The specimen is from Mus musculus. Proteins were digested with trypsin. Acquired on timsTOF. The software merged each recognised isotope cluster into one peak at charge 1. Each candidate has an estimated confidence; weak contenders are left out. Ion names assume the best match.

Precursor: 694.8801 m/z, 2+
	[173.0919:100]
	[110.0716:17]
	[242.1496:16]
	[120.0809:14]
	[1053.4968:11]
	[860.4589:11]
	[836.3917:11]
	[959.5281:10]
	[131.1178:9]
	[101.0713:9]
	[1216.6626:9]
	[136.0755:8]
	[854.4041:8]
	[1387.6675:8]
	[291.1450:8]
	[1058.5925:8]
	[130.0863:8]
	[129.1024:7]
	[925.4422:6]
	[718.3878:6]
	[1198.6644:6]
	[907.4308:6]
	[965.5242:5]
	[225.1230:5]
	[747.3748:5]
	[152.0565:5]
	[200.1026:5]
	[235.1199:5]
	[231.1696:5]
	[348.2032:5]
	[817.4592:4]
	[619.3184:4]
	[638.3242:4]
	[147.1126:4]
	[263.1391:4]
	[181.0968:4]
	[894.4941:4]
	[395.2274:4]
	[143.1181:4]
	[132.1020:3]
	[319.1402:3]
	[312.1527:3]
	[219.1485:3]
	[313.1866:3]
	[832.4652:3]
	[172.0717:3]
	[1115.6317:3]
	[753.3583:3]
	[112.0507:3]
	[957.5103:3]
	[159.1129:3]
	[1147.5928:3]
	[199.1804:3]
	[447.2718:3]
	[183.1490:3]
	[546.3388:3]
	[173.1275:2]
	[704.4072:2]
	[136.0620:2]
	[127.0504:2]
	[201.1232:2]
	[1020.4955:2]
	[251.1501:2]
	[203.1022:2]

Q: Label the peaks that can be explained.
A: 173.0919: y2+, 1147.5928: y12+, 242.1496: b2+, 313.1866: b3+, 747.3748: b7+, 860.4589: b8+, 959.5281: b9+, 1058.5925: b10+, 1115.6317: b11+, 1216.6626: b12+, 225.1230: b2-NH3+, 1198.6644: b12-H2O+, 832.4652: a8+, 200.1026: QA internal, 235.1199: PH internal, 251.1501: HI internal, 348.2032: PHI internal, 447.2718: PHIV internal, 546.3388: PHIVV internal, 101.0713: imm(Q), 110.0716: imm(H)

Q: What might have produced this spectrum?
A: LQAEAPHIVVGTPG
Conf.: almost certain, 99%